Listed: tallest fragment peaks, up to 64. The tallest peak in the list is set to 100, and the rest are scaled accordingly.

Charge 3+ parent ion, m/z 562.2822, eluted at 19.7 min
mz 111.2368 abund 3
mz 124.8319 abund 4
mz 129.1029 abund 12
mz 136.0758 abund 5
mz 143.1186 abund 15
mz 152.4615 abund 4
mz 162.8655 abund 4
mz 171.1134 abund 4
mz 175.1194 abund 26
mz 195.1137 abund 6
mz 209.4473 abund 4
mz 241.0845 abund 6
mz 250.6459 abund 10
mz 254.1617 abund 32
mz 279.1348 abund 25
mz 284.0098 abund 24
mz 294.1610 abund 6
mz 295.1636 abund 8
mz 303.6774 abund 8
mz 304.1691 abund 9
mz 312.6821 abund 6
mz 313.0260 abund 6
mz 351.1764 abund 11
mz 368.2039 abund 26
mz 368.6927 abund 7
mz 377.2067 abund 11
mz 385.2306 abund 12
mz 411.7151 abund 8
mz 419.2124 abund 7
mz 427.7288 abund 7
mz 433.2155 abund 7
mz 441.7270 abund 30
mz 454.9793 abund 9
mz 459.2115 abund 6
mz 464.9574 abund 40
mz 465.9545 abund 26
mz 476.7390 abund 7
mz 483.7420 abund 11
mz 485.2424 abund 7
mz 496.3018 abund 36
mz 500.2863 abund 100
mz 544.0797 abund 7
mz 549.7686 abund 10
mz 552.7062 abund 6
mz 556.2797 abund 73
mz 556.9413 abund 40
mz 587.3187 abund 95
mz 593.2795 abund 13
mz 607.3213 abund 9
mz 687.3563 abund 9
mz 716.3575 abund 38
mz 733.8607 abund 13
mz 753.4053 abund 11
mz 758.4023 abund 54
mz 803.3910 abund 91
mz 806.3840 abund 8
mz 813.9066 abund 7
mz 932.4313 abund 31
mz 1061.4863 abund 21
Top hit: RPNKQEESESPVER
Conf.: 0.99
Modified residues: none
Precursor mass error: +4.2 ppm
Intensity explained: 64%
Organism: Homo sapiens
Order not shown by the fragments: R1-P2, P11-E13
Fragment annotation: y1 175.1194, y4 2+ 250.6459, b2 254.1617, y5 2+ 294.1610, b5-H2O 2+ 303.6774, b5-NH3 2+ 304.1691, b5 2+ 312.6821, b3-NH3 351.1764, b3 368.2039, b6-NH3 2+ 368.6927, b6 2+ 377.2067, b7-NH3 2+ 433.2155, b7 2+ 441.7270, b8 2+ 485.2424, b4 496.3018, y4 500.2863, b9 2+ 549.7686, precursor-H2O 3+ 556.2797, y5 587.3187, b10 2+ 593.2795, b5-NH3 607.3213, y6 716.3575, b6 753.4053, y7 803.3910, y8 932.4313, y9 1061.4863

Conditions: Species sampled: Homo sapiens. The proteins had been digested by trypsin. These are HCD spectra.